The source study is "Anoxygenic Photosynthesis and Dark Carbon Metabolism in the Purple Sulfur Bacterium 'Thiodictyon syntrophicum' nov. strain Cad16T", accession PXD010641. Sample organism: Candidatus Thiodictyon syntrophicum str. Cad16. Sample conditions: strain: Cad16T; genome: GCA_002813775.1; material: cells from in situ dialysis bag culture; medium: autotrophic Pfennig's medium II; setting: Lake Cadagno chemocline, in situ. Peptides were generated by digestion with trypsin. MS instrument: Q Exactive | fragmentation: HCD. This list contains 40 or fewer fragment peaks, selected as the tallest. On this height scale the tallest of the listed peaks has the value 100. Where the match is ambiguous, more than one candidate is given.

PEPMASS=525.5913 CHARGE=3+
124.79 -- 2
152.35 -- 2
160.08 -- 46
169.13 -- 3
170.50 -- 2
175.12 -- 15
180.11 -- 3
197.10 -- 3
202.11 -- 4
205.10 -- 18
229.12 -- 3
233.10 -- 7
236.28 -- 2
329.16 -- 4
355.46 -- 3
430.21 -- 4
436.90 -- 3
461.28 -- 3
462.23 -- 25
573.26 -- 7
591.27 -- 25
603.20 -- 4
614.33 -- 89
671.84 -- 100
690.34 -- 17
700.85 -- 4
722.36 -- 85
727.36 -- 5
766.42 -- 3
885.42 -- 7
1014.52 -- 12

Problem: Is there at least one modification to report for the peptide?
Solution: The answer is no.

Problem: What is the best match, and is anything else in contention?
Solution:
  MTDGRPVQVEGTER (confidence 99%)

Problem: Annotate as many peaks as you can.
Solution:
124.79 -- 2 [?]
152.35 -- 2 [?]
160.08 -- 46 [?]
169.13 -- 3 [?]
170.50 -- 2 [?]
175.12 -- 15 [y1]
180.11 -- 3 [?]
197.10 -- 3 [?]
202.11 -- 4 [?]
205.10 -- 18 [a2]
229.12 -- 3 [int VE]
233.10 -- 7 [b2]
236.28 -- 2 [?]
329.16 -- 4 [int DGR]
355.46 -- 3 [?]
430.21 -- 4 [int TDGR]
436.90 -- 3 [?]
461.28 -- 3 [?]
462.23 -- 25 [y4]
573.26 -- 7 [y5-H2O]
591.27 -- 25 [y5]
603.20 -- 4 [?]
614.33 -- 89 [y11^2]
671.84 -- 100 [y12^2]
690.34 -- 17 [y6]
700.85 -- 4 [?]
722.36 -- 85 [y13^2]
727.36 -- 5 [?]
766.42 -- 3 [?]
885.42 -- 7 [b8]
1014.52 -- 12 [y9]

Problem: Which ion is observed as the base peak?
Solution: m/z 671.84: y12^2, the last 12 residues (DGRPVQVEGTER), charge 2+.

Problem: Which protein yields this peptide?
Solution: Glutamate synthase (THSYN_22505, A0A2K8UD26), residues 391 to 404.